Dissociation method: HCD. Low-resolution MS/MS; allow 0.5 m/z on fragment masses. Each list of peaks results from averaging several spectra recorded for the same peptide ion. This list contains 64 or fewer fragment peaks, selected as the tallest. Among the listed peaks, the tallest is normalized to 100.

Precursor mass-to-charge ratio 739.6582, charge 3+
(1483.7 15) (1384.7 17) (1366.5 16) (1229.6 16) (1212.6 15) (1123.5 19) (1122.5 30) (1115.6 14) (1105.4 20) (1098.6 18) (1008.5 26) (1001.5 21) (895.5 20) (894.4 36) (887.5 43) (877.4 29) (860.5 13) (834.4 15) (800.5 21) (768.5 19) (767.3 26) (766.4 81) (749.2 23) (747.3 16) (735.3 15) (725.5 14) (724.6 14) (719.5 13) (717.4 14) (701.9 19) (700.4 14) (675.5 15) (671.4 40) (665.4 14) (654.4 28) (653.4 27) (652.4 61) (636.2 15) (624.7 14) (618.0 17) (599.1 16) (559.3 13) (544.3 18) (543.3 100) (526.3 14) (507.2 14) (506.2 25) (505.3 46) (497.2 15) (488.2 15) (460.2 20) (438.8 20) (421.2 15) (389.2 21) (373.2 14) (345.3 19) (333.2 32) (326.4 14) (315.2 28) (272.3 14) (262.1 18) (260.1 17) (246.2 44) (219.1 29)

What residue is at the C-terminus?
R, arginine.

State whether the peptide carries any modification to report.
Yes, it carries carbamidomethylation on C9 and carbamidomethylation on C15.

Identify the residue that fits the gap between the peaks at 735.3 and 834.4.
A residue mass of 99.1, that of valine (V), matches the observed gap of 99.1.

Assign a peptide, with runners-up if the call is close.
AFSDWQVTC(+57.02)NNQNFC(+57.02)VAR - 0.99

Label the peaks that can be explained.
b2 at 219.1; y2 at 246.2; y3 at 345.3; b4 at 421.2; y4 at 505.3; y5 at 652.4; y5 13C at 653.4; b12-H2O^2 or b6-H2O at 717.4; b6 at 735.3; y6 at 766.4; y6 13C at 767.3; b7 at 834.4; y7-NH3 at 877.4; y7 at 894.4; y7 13C at 895.5; y8 at 1008.5; y9 at 1122.5; y9 13C at 1123.5; y11-NH3 at 1366.5

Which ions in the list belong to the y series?
y2, y3, y4, y5, y6, y7, y8 and y9.

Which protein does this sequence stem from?
Uncharacterized protein YpfG (ypfG, P76559), residues 27 to 44.